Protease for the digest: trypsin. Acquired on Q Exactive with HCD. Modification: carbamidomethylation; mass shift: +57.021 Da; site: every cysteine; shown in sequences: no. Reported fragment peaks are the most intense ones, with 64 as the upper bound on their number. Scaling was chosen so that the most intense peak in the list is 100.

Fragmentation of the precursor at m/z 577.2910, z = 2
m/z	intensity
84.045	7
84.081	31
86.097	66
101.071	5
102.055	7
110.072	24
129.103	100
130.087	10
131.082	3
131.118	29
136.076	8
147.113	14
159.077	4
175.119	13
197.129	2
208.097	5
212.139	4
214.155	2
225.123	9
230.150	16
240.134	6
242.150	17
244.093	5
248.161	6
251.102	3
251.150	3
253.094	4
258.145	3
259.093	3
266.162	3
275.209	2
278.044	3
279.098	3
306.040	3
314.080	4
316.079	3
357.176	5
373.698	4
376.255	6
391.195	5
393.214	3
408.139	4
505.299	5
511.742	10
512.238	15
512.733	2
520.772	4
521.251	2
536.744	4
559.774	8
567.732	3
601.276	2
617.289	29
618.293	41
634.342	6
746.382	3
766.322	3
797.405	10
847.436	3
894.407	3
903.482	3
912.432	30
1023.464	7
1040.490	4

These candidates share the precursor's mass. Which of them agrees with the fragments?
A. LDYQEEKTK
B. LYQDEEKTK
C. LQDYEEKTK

C
b and y ions matched: 6 for A, 6 for B and 10 for C.

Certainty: 0.99
Annotated peaks: 84.045 = Imm-E-H2O; 84.081 = Imm-K-NH3; 86.097 = Imm-L/I; 101.071 = Imm-Q; 102.055 = Imm-E; 129.103 = y_1-H2O; 130.087 = y_1-NH3; 136.076 = Imm-Y; 147.113 = y_1; 214.155 = a_2; 225.123 = b_2-NH3; 230.150 = y_2-H2O; 242.150 = b_2; 248.161 = y_2; 357.176 = b_3; 376.255 = y_3; 408.139 = internal DYE; 505.299 = y_4; 511.742 = y_8-H2O(2+); 512.238 = y_8-NH3(2+); 634.342 = y_5; 797.405 = y_6; 912.432 = y_7; 1023.464 = y_8-NH3; 1040.490 = y_8